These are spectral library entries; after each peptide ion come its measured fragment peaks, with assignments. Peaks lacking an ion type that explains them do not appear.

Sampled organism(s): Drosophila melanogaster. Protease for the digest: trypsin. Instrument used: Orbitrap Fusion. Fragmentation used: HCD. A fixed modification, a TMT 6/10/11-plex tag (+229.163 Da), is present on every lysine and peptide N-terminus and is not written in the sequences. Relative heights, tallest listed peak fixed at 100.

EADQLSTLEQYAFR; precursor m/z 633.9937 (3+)
120.081 8 Imm-F
136.076 6 Imm-Y
158.092 4 y1-NH3
175.119 16 y1
187.144 8 internal TL-CO
197.128 3 internal TL-H2O
215.139 5 internal TL
230.170 11 tag ion
240.098 5 internal EQ-H2O
243.134 4 internal LE
258.108 5 internal EQ
305.160 8 y2-NH3
322.187 9 y2
331.218 3 a1
359.212 10 b1
363.166 2 internal QYA
371.191 2 internal LEQ
376.197 3 y3-NH3
393.224 11 y3
412.239 3 b2-H2O
430.249 13 b2
539.260 3 y4-NH3
545.276 77 b3
556.287 17 y4
645.340 13 a4
656.305 2 b4-NH3
667.317 6 y5-NH3
673.335 100 b4
684.346 25 y5
758.424 6 a5
786.419 18 b5
795.378 6 y6-H2O
813.388 38 y6
855.440 10 b6-H2O
873.451 7 b6
926.472 15 y7
956.488 11 b7-H2O
974.499 5 b7
1027.520 13 y8
1114.552 14 y9
1115.555 16 y9 isotope
Posterior probability: 0.99

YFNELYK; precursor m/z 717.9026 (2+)
120.081 1 Imm-F
136.076 2 Imm-Y
230.170 100 tag ion
244.092 3 internal NE
262.118 3 internal FN
357.176 2 internal NEL
365.238 21 a1
376.275 33 y1
391.161 5 internal FNE
393.233 35 b1
504.245 1 internal FNEL
512.306 7 a2
539.339 29 y2
540.302 14 b2
626.349 4 a3
652.423 18 y3
654.344 14 b3
708.898 1 parent-H2O 2+
709.394 4 parent-NH3 2+
709.894 7 parent-NH3 2+ isotope
755.392 14 a4
763.455 3 y4-H2O
781.465 8 y4
783.387 35 b4
868.476 5 a5
878.482 2 y5-NH3
895.509 10 y5
896.471 18 b5
1031.540 3 a6
1032.543 3 a6 isotope
1042.576 13 y6
1059.534 7 b6
1060.537 7 b6 isotope
Posterior probability: 0.99

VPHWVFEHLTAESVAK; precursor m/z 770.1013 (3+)
120.081 9 Imm-F
159.092 26 Imm-W
223.155 10 internal HL-CO
230.170 100 tag ion
235.119 25 internal PH
249.098 5 internal EH-H2O
251.150 12 internal HL
267.108 9 internal EH
282.178 9 b3 2+
301.243 30 a1
329.238 49 b1
375.218 39 b4 2+
376.275 73 y1
414.177 10 internal FEH
421.198 10 internal PHW
424.752 35 b5 2+
447.312 55 y2
498.286 19 b6 2+
520.267 7 internal PHWV
535.353 6 a3
546.381 18 y3
562.807 37 b7 2+
563.349 53 b3
631.337 34 b8 2+
633.412 41 y4
667.333 6 internal PHWVF
687.879 10 b9 2+
721.435 10 a4
729.396 9 b10-H2O 2+
738.402 4 b10 2+
744.445 7 y5-H2O
749.429 23 b4
762.455 30 y5
796.377 13 internal PHWVFE
820.502 4 a5
833.493 38 y6
848.497 26 b5
872.952 4 b13-H2O 2+
916.529 6 y7-H2O
934.540 72 y7
995.565 17 b6
1047.623 25 y8
1096.612 6 a7
1124.607 39 b7
1184.681 7 y9
1460.796 5 y11
Posterior probability: 0.99

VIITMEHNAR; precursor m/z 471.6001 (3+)
158.092 4 y1-NH3
175.119 15 y1
186.087 2 internal NA
205.100 3 internal TM-CO
229.129 2 y2-NH3
230.170 14 tag ion
233.095 2 internal TM
246.156 9 y2
249.098 6 internal EH-H2O
249.132 18 y4 2+
252.109 8 internal HN
267.109 6 internal EH
301.243 15 a1
304.648 5 y5-H2O 2+
323.146 3 internal HNA
329.238 61 b1
343.172 9 y3-NH3
360.199 29 y3
363.141 4 internal EHN-H2O
379.174 2 y6 2+
381.152 3 internal EHN
398.149 3 internal MEH
414.328 10 a2
429.698 2 y7 2+
442.322 100 b2
452.189 2 internal EHNA
480.231 7 y4-NH3
497.258 48 y4
512.192 2 internal MEHN
527.412 6 a3
555.407 51 b3
608.290 9 y5-H2O
609.274 2 y5-NH3
626.301 34 y5
628.460 3 a4
638.444 19 b4-H2O
656.455 35 b4
740.312 2 y6-NH3
757.342 22 y6
759.500 2 a5
769.485 3 b5-H2O
787.496 5 b5
840.379 3 y7-H2O
858.389 17 y7
916.538 5 b6
971.473 3 y8
Posterior probability: 0.99

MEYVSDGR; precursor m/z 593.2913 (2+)
136.076 4 Imm-Y
158.092 11 y1-NH3
175.119 12 y1
203.066 2 internal SD
215.114 10 y2-NH3
230.170 34 tag ion
232.140 100 y2
293.113 2 internal EY
330.140 4 y3-NH3
333.215 8 a1
347.167 2 y3
361.210 12 b1
417.172 3 y4-NH3
434.199 3 y4
462.258 6 a2
490.253 29 b2
533.267 3 y5
584.286 3 parent-H2O 2+
625.321 8 a3
653.316 35 b3
696.330 11 y6
724.390 5 a4
752.384 15 b4
807.362 2 y7-H2O
821.406 2 b5-H2O
825.374 8 y7
839.416 7 b5
936.433 3 b6-H2O
954.443 34 b6
Posterior probability: 0.99